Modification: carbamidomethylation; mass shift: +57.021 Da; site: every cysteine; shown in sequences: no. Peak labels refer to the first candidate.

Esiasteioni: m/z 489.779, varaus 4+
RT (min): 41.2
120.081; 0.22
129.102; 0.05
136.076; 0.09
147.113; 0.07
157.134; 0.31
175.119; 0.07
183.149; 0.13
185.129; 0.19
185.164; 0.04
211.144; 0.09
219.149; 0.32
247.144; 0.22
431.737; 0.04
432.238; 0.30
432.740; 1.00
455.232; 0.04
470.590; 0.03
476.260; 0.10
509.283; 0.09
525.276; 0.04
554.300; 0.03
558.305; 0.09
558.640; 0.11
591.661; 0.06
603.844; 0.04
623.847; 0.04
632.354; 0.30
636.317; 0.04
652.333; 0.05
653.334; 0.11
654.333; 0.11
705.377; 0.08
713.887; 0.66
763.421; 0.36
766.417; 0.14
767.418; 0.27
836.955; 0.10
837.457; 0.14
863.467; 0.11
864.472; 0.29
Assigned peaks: y1 +R at 175.119, y10^2 at 603.844, y11^2 +G at 632.354, y12^2 +Y at 713.887, y12^3 at 476.260, y13^2 +V at 763.421, y13^3 at 509.283, y14^2 +F at 836.955, y14^3 at 558.305, b2 +AL at 185.129, y11-NH3^2 at 623.847, y12-NH3^2 at 705.377, a2 at 157.134, int(VF-CO) at 219.149, int(VF) at 247.144, imm F at 120.081, imm Y at 136.076, y14^3+i at 558.640, y14^2+i at 837.457
Top hit: ALVFVYGTLKRGQPNHR
Estimated confidence: firm, 99%
Alternative assignments: none
Elemental formula: C89H142N28O22; Intensity explained: 54%; From protein: Gamma-glutamylaminecyclotransferase (GGACT, Q9BVM4); Protein positions: 2-18; Organism: Homo sapiens

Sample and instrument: Species: Homo sapiens. Peptides were produced with trypsin as the protease. Precursors were fragmented using HCD.